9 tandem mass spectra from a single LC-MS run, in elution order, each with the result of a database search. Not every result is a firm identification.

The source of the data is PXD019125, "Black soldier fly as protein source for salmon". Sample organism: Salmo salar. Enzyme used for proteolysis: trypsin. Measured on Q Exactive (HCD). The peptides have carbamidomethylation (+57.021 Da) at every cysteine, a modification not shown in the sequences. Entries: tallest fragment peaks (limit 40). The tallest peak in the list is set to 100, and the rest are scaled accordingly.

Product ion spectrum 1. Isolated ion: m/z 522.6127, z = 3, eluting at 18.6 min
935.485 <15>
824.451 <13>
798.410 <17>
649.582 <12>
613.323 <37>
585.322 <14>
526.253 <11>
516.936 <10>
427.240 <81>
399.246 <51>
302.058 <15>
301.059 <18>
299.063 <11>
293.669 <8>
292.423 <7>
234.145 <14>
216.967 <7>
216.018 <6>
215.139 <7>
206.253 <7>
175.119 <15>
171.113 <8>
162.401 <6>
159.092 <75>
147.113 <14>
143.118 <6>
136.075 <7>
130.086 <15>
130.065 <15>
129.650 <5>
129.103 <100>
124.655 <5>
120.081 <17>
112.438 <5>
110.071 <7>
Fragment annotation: 147.113 [y1 +K] | 234.145 [y2 +S] | 526.253 [y4 +EY] | 824.451 [y7 +GLK] | 427.240 [b4] | 613.323 [b5 +W] | 798.410 [b7 +QG] | 129.103 [y1-H2O] | 130.086 [y1-NH3] | 935.485 [y8-NH3] | 399.246 [a4] | 143.118 [internal-GL-CO] | 171.113 [internal-GL] | 136.075 [immonium Y] | 159.092 [immonium W]
Likeliest peptide: RAQAWQGLKEYSK at M+1
Match probability: 0.99
Could also be: none
Theoretical neutral mass: 1563.8158 Da
Source protein: Peptidyl-prolyl cis-trans isomerase D (PPID, B5X5H7)
Measured neutral mass: 1564.816 Da (M+1 peak)
Stretches of unproven order: R1-A4, L8-K9, E10-Y11

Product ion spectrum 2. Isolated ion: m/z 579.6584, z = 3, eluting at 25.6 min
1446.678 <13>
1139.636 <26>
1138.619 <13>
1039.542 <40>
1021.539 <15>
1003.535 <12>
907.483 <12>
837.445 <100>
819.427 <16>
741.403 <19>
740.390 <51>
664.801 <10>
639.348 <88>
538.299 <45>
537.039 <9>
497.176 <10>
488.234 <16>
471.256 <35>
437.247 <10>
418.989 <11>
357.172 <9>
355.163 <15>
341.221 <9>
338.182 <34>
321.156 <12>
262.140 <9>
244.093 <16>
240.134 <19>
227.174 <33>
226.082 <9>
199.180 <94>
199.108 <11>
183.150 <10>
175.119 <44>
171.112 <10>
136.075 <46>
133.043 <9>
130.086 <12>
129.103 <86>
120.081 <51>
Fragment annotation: 175.119 [y1 +R] | 338.182 [y2 +Y] | 437.247 [y3 +V] | 538.299 [y4 +T] | 639.348 [y5 +T] | 740.390 [y6 +T] | 837.445 [y7 +P] | 1039.542 [y9 +TT] | 1138.619 [y10 +V] | 227.174 [b2 +IL] | 341.221 [b3 +N] | 321.156 [y2-NH3] | 819.427 [y7-H2O] | 1021.539 [y9-H2O] | 199.180 [a2] | 171.112 [internal-TP-CO] | 199.108 [internal-TP] | 226.082 [internal-NE-H2O] | 244.093 [internal-NE] | 471.256 [internal-NEKV] | 136.075 [immonium Y]
Likeliest peptide: ILNEKVTTPTTTVYR at M+1
Match probability: 0.99
Could also be: none
Theoretical neutral mass: 1734.9516 Da
Measured neutral mass: 1735.953 Da (M+1 peak)
Stretches of unproven order: E4-K5

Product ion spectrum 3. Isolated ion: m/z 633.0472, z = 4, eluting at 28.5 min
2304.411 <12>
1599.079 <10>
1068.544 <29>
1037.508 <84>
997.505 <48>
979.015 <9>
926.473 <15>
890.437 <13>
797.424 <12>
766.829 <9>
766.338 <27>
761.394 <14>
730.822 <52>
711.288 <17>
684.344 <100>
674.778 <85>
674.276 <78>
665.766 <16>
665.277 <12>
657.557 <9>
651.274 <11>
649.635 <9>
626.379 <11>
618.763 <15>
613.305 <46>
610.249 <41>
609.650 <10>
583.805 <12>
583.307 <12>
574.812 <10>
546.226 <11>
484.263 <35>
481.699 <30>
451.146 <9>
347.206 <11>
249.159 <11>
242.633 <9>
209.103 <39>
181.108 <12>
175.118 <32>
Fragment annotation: 175.118 [y1 +R] | 347.206 [y3 +TA] | 484.263 [y4 +H] | 242.633 [y4^2] | 613.305 [y5 +E] | 684.344 [y6 +A] | 797.424 [y7 +L] | 926.473 [y8 +E] | 997.505 [y9 +A] | 1068.544 [y10 +A] | 209.103 [b2 +HA] | 711.288 [b6] | 481.699 [b8^2 +HN] | 610.249 [b10^2 +QE] | 674.276 [b11^2 +Q] | 730.822 [b12^2 +L] | 766.338 [b13^2 +A] | 665.277 [b11-H2O^2] | 665.766 [b11-NH3^2] | 181.108 [a2] | 674.778 [b11^2 iso1]
Likeliest peptide: HAQDQMHNQEQLAAELAEHTAR at M+1
Match probability: 0.99
Could also be: none
Theoretical neutral mass: 2527.1622 Da
Source protein: Ezrin b (ezrb, A0A1S3M923)
Measured neutral mass: 2528.160 Da (M+1 peak)
Stretches of unproven order: H1-A2, Q3-M6, H7-N8, Q9-E10, T20-A21

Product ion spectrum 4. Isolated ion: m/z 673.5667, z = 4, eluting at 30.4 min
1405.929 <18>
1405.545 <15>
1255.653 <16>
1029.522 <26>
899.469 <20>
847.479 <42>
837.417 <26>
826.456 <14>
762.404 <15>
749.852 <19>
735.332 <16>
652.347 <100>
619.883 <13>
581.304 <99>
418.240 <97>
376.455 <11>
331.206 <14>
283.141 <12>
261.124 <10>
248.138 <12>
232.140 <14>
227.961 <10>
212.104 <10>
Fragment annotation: 232.140 [y2 +GR] | 331.206 [y3 +V] | 418.240 [y4 +S] | 581.304 [y5 +Y] | 652.347 [y6 +A] | 837.417 [y8 +GQ] | 248.138 [a2] | 212.104 [internal-GPG] | 283.141 [internal-PGQ]
Likeliest peptide: QFFCNWKDKDQTTGPGQAYSVGR at M+1
Match probability: 0.90
Could also be: none
Theoretical neutral mass: 2689.2343 Da
Source protein: Gelsolin (LOC106584171, A0A1S3PAL0)
Measured neutral mass: 2690.238 Da (M+1 peak)
Stretches of unproven order: Q1-P15, G16-Q17, G22-R23

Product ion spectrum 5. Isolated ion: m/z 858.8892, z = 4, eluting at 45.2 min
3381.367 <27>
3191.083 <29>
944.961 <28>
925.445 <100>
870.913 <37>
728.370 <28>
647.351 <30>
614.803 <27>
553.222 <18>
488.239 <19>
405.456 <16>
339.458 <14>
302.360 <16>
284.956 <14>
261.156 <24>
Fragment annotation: 261.156 [y2 +NK] | 647.351 [y5 +ICI] | 925.445 [y7 +YD] | 870.913 [b16^2]
Likeliest peptide: KDGPFASCHKVLDPGMFMDNCVYDICINK at M+1
Match probability: 0.60
Could also be: none of these (0.40)
Measured neutral mass: 3431.528 Da (M+1 peak)

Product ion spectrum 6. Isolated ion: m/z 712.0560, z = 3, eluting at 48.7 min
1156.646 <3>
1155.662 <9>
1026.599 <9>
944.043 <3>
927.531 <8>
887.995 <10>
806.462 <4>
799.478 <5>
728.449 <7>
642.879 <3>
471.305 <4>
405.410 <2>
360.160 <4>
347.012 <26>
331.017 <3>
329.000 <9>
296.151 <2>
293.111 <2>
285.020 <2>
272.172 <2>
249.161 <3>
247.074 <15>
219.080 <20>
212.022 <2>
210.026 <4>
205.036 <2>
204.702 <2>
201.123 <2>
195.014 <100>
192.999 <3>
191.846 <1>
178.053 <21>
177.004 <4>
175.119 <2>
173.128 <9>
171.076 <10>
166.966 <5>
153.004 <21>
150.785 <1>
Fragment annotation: 175.119 [y1 +R] | 272.172 [y2 +P] | 471.305 [y4 +AK] | 728.449 [y7 +GSL] | 799.478 [y8 +A] | 927.531 [y9 +Q] | 1026.599 [y10 +V] | 1155.662 [y11 +E] | 944.043 [y17^2] | 247.074 [b2 +DM] | 360.160 [b3 +L] | 219.080 [a2]
Likeliest peptide: DMLYEVVKEVQAGSLAKPR at M+1
Match probability: 0.90
Could also be: none
Theoretical neutral mass: 2132.1300 Da
Measured neutral mass: 2133.146 Da (M+1 peak)
Stretches of unproven order: D1-M2, Y4-K8, G13-L15, A16-K17

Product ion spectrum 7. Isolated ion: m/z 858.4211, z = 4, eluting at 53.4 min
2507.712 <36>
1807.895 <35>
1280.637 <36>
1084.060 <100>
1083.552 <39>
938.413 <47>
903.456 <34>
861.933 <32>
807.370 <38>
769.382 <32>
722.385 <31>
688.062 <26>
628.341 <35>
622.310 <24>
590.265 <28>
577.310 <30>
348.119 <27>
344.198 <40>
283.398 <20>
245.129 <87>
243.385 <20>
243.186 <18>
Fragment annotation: 577.310 [y5] | 807.370 [y7 +DD] | 938.413 [y8 +M] | 1280.637 [y11 +LTK] | 861.933 [y15^2] | 722.385 [y19^3] | 348.119 [b3 +MSE] | 245.129 [y4-NH3^2] | 344.198 [internal-PFV]
Likeliest peptide: MSEVVEKDGSMAPFVVSVQQLTKMDDAMVTR at M+2
Match probability: 0.60
Could also be: none of these (0.40)
Measured neutral mass: 3429.655 Da (M+2 peak)

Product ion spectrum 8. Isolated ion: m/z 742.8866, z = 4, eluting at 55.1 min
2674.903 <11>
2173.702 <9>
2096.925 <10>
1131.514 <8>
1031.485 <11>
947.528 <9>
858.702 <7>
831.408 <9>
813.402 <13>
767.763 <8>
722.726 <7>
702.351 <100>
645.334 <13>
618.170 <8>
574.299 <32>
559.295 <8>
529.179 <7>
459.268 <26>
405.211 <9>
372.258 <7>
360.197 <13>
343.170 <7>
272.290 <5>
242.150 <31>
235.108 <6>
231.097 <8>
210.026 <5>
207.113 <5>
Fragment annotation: 360.197 [y3 +QGR] | 459.268 [y4 +V] | 574.299 [y5 +D] | 645.334 [y6 +A] | 702.351 [y7 +G] | 242.150 [b3 +GIA] | 405.211 [b4 +Y] | 343.170 [y3-NH3] | 947.528 [b9-H2O] | 207.113 [internal-AY-CO] | 231.097 [internal-TE] | 235.108 [internal-AY]
Likeliest peptide: GIAYIAFKTEAIADKMLTEAQGADVQGR at M+1
Match probability: 0.85
Could also be: none of these (0.15)
Theoretical neutral mass: 2966.5172 Da
Source protein: Nucleolin (ncl, A0A1S3MQ74)
Measured neutral mass: 2967.517 Da (M+1 peak)
Stretches of unproven order: G1-A3, I5-Q21, Q26-R28

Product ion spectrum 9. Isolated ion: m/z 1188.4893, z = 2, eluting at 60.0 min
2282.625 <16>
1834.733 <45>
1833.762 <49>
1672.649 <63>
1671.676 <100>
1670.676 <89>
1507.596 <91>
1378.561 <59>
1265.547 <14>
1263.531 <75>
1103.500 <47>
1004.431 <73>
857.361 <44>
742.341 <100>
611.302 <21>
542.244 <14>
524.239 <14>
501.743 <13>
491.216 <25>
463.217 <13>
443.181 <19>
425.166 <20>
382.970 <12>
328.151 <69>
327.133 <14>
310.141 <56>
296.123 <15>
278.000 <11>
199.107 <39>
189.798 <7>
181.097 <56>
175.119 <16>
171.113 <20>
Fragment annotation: 175.119 [y1 +R] | 611.302 [y4 +CLY] | 742.341 [y5 +M] | 857.361 [y6 +D] | 1004.431 [y7 +F] | 1103.500 [y8 +V] | 1263.531 [y9 +C] | 1378.561 [y10 +D] | 1507.596 [y11 +E] | 1670.676 [y12 +Y] | 542.244 [b5] | 524.239 [b5-H2O] | 171.113 [internal-PT-CO] | 181.097 [internal-PT-H2O] | 199.107 [internal-PT] | 310.141 [internal-PTE-H2O] | 327.133 [internal-YY] | 328.151 [internal-PTE] | 491.216 [internal-PTEY] | 1671.676 [y12 iso1]
Likeliest peptide: VDPTEYYEDCVFDMCLYR at M+1
Match probability: 0.99
Could also be: none
Theoretical neutral mass: 2373.9592 Da
Measured neutral mass: 2374.964 Da (M+1 peak)
Stretches of unproven order: V1-E5, C15-Y17